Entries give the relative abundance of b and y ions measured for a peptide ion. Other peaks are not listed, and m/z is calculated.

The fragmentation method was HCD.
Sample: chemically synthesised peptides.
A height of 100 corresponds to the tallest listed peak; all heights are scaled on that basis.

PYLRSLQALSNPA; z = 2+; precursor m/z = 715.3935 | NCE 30
BEGIN PEAKS
187.108	100.0 "y2"
261.123	3.0 "b2"
301.151	9.0 "y3"
388.183	2.0 "y4"
429.745	8.0 "b7(2+)"
465.264	22.0 "b8(2+)"
521.806	5.0 "b9(2+)"
530.309	2.0 "b4"
565.322	5.0 "b10(2+)"
617.341	1.0 "b5"
622.343	4.0 "b11(2+)"
670.870	1.0 "b12(2+)"
730.425	3.0 "b6"
858.483	9.0 "b7"
929.520	13.0 "b8"
1042.604	14.0 "b9"
1129.636	11.0 "b10"
1169.664	1.0 "y11"
1243.679	42.0 "b11"
END PEAKS

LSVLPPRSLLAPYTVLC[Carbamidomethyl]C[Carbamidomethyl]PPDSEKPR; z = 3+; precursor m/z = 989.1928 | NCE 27
BEGIN PEAKS
175.119	4.0 "y1"
201.123	5.0 "b2"
272.172	14.0 "y2"
300.192	15.0 "b3"
400.267	7.0 "y3"
413.276	16.0 "b4"
414.714	3.0 "y7(2+)"
463.241	44.0 "y8(2+)"
543.256	18.0 "y9(2+)"
574.364	3.0 "b11(2+)"
616.341	17.0 "y5"
622.890	6.0 "b12(2+)"
623.271	12.0 "y10(2+)"
679.813	20.0 "y11(2+)"
704.422	6.0 "b13(2+)"
729.347	7.0 "y12(2+)"
731.368	3.0 "y6"
754.945	20.0 "b14(2+)"
779.871	5.0 "y13(2+)"
804.480	11.0 "b15(2+)"
828.421	16.0 "y7"
861.022	6.0 "b16(2+)"
909.929	19.0 "y15(2+)"
925.474	100.0 "y8"
945.448	2.0 "y16(2+)"
963.599	2.0 "b9"
1021.052	4.0 "b18(2+)"
1076.683	15.0 "b10"
1085.504	42.0 "y9"
1147.720	69.0 "b11"
1245.535	57.0 "y10"
1277.151	19.0 "y22(2+)"
1333.693	3.0 "y23(2+)"
1358.619	28.0 "y11"
1407.836	7.0 "b13"
1457.688	6.0 "y12"
1508.884	4.0 "b14"
1558.735	4.0 "y13"
1607.952	10.0 "b15"
1721.036	6.0 "b16"
1881.067	2.0 "b17"
END PEAKS

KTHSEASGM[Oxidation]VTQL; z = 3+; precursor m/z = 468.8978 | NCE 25
BEGIN PEAKS
132.102	46.0 "y1"
260.160	21.0 "y2"
292.145	3.0 "b5(2+)"
327.664	3.0 "b6(2+)"
361.208	4.0 "y3"
367.209	2.0 "b3"
371.180	3.0 "b7(2+)"
399.691	6.0 "b8(2+)"
454.241	2.0 "b4"
473.208	100.0 "b9(2+)"
522.743	73.0 "b10(2+)"
573.266	53.0 "b11(2+)"
583.283	2.0 "b5"
637.296	44.0 "b12(2+)"
654.321	2.0 "b6"
741.353	1.0 "b7"
798.374	2.0 "b8"
945.409	7.0 "b9"
1044.478	2.0 "b10"
END PEAKS